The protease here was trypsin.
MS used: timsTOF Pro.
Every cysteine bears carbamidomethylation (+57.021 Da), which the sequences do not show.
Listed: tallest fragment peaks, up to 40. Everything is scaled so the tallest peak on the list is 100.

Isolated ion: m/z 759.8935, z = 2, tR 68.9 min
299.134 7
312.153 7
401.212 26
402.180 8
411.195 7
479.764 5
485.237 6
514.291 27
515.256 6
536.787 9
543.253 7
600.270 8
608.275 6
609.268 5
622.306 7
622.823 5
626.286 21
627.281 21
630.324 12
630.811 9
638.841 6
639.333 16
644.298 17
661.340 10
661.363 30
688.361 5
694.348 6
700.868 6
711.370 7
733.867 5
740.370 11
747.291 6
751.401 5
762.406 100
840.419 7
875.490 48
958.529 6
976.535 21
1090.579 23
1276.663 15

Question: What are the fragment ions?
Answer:
401.212	y3
514.291	y4
661.363	y5
762.406	y6
875.490	y7
976.535	y8
1090.579	y9
1276.663	y10
638.841	y10^2+
543.253	b4
644.298	b5
958.529	y8-H2O
479.764	y8-H2O^2+
536.787	y9-H2O^2+
630.324	y10-NH3^2+
411.195	b3-H2O
626.286	b5-H2O
627.281	b5-NH3
740.370	b6-NH3
840.419	b7-H2O
515.256	a4

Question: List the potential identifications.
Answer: EIWNTLTFLPER, 99%

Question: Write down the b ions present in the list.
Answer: b4 and b5.

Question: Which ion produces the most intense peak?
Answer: The signal at m/z 762.406 corresponds to y6, namely the last 6 residues (TFLPER), charge 1+.

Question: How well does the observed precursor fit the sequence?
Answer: m/z calculated: 759.9012. Resulting error: -10.1 ppm.

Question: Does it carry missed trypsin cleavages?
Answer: No, none.